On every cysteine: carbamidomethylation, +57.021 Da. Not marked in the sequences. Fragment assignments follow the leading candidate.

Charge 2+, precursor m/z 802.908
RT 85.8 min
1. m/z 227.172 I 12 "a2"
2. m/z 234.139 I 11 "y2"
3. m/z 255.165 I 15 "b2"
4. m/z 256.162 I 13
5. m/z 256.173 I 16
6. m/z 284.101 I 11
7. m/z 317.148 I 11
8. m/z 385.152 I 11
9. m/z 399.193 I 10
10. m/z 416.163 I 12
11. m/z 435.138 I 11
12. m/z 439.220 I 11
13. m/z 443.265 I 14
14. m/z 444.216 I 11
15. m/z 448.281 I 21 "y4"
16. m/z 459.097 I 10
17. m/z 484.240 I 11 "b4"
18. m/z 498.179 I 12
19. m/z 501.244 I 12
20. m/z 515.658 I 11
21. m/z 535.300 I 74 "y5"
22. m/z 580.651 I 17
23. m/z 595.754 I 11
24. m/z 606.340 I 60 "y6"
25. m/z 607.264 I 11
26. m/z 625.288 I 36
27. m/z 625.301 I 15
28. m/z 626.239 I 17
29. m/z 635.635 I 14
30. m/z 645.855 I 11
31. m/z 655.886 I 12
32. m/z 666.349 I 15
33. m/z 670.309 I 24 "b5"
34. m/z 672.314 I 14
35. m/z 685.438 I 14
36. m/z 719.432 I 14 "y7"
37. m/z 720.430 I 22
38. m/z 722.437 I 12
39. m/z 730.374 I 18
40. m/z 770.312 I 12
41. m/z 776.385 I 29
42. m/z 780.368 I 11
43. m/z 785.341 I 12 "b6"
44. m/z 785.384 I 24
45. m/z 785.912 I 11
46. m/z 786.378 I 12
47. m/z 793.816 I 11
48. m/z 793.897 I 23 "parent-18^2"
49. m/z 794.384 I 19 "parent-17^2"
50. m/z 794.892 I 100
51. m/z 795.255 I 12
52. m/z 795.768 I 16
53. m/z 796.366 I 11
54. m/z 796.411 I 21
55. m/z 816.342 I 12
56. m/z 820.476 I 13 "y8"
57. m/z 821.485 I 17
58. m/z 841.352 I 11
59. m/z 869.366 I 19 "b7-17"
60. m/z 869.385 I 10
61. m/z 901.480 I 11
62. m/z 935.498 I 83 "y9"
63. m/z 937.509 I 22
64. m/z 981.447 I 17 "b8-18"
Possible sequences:
#1 [Formyl]-LLDNWDTLASTLSK [0.80]

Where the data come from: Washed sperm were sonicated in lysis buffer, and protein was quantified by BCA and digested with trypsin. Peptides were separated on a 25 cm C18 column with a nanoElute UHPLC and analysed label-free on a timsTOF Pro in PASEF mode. Conditions of this sample: organism: Macaca fascicularis; material: sperm. Digestion was done with trypsin. Spectra from timsTOF Pro.